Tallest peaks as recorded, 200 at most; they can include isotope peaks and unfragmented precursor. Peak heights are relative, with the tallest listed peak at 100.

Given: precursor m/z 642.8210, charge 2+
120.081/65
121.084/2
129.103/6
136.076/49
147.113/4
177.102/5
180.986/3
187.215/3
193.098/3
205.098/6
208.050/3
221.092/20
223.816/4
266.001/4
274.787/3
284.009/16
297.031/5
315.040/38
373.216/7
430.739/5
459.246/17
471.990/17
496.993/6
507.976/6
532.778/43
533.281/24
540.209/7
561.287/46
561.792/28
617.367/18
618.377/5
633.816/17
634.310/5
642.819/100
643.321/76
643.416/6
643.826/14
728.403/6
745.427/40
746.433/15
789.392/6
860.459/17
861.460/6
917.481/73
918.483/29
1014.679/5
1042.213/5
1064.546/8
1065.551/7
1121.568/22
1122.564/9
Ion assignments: 120.081 imm(F); 121.084 imm(F) 13C; 129.103 y_1-H2O; 136.076 imm(Y); 147.113 y_1; 177.102 int(GF-CO); 193.098 a_2; 205.098 int(GF); 221.092 b_2; 373.216 y_6 2+; 430.739 y_7 2+; 459.246 y_8 2+; 532.778 y_9 2+; 533.281 y_9 2+ 13C; 540.209 b_5; 561.287 y_10 2+; 561.792 y_10 2+ 13C; 617.367 y_5; 633.816 parent-H2O 2+; 634.310 parent-NH3 2+; 642.819 parent 2+; 643.321 parent 2+ 13C; 643.826 parent 2+ 13C2; 728.403 y_6-NH3; 745.427 y_6; 746.433 y_6 13C; 860.459 y_7; 861.460 y_7 13C; 917.481 y_8; 918.483 y_8 13C; 1064.546 y_9; 1065.551 y_9 13C; 1121.568 y_10; 1122.564 y_10 13C
Assignment: YGFGDQSNLRK, near certain
Molecular formula: C56H85N17O18
Matched intensity: 85%
Bond coverage: 7 of 10
Protein match: Saccharopine dehydrogenase-like oxidoreductase (SCCPDH, Q8NBX0)
Protein positions: 202-212
Neutral mass: 1283.627 Da
Residues whose order the peaks leave open: S7-R10

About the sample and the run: The sample was taken from Homo sapiens. Method used for fragmentation: HCD.